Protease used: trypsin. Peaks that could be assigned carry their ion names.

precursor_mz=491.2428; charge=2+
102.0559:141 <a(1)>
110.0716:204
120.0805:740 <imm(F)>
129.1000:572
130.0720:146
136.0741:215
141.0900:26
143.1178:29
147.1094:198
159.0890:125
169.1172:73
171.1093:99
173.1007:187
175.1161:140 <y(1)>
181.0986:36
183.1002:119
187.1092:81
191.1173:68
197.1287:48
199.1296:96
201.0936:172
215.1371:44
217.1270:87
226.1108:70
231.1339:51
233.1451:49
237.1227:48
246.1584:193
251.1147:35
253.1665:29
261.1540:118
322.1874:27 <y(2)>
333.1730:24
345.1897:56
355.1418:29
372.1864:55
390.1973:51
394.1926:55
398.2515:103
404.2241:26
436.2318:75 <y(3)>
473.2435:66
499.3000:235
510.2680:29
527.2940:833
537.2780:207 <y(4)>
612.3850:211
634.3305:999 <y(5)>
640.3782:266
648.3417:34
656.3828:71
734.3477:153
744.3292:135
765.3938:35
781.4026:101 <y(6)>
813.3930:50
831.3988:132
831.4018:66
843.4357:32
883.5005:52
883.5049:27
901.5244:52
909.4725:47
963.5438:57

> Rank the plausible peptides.
EAFPTNFR (firm, 99%)

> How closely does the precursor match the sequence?
By calculation the m/z is 491.2431, which means an error of -0.5 ppm.

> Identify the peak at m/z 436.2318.
At m/z 436.2318: y(3), corresponding to the last 3 residues (NFR), charge 1+.